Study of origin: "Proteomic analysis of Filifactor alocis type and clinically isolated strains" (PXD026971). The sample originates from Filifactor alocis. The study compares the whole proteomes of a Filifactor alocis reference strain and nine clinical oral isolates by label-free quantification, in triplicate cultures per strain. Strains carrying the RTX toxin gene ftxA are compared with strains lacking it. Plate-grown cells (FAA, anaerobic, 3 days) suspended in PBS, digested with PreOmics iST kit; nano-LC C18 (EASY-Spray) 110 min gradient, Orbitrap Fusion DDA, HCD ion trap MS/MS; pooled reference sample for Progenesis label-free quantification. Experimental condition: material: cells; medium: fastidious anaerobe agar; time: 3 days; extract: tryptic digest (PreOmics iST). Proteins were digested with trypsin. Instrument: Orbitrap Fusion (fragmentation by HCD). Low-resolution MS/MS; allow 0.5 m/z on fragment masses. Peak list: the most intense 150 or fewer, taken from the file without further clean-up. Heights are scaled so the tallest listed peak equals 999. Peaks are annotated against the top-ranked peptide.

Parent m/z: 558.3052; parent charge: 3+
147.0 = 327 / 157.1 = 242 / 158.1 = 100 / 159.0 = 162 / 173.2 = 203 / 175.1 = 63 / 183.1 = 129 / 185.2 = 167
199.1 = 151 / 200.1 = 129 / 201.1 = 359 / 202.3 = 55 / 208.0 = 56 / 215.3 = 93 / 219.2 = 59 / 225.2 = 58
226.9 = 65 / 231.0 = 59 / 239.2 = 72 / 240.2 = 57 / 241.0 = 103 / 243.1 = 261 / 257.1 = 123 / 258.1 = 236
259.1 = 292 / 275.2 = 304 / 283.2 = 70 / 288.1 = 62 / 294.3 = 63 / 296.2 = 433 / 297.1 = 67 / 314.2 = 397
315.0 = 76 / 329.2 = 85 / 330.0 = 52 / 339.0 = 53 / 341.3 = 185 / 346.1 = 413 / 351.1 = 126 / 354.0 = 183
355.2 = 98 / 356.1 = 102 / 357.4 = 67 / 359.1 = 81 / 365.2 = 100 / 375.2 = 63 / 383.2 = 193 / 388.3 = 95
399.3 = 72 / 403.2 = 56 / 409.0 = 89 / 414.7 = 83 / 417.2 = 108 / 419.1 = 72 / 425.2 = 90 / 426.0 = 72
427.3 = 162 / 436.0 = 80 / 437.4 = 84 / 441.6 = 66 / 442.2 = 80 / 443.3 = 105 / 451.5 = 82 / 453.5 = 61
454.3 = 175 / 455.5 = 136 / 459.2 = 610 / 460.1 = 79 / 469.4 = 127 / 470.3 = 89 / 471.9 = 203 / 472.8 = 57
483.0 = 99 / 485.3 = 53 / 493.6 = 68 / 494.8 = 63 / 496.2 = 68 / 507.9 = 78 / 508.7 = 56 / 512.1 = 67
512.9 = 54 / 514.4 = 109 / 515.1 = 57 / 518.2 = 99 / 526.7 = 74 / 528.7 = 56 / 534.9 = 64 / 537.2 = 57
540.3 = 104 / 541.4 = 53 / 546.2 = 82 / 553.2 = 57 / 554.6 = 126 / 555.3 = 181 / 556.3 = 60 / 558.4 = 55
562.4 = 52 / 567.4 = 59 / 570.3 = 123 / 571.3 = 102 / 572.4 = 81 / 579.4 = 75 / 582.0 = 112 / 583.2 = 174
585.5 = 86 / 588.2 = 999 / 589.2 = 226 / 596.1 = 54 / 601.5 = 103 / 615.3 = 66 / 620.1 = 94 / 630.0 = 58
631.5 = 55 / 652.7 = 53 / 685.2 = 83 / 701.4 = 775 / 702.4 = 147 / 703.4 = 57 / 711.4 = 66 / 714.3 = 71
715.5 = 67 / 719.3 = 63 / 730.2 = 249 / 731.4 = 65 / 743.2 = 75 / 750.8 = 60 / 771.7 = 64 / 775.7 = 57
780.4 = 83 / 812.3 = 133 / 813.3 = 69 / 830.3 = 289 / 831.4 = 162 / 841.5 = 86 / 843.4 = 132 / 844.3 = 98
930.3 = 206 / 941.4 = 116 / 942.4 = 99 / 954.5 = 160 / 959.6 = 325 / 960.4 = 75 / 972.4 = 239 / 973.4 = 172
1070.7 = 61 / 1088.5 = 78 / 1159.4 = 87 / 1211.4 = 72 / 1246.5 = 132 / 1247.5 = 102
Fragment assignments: y1 (147.0), y2 (275.2), y3 (346.1), y4 (459.2), y5 (588.2), y6 (701.4), y6^2 (351.1), y7 (830.3), y8 (959.6), y9 (1088.5), y11 (1246.5), y14^2 (780.4), b2 (201.1), b3 (314.2), b4 (427.3), b7 (714.3), b8 (843.4), b9 (972.4), y2-18 (257.1), y2-17 (258.1), y4-17 (442.2), b2-18 (183.1), b3-18 (296.2), b5-18 (496.2), y4 iso1 (460.1), y5 iso1 (589.2), y6 iso1 (702.4), y7 iso1 (831.4), y8 iso1 (960.4), b9 iso1 (973.4), y11 iso1 (1247.5)
Proposed sequence: ISLLSAEEEIELAQK
How sure: 99%
Formula: C73H125N17O27; Share of listed intensity explained: 41%; Cleavages seen: 13 of 14; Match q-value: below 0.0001; Species: Filifactor alocis; Observed mass: 1671.894 Da; Residues the ladder does not order: S5-A6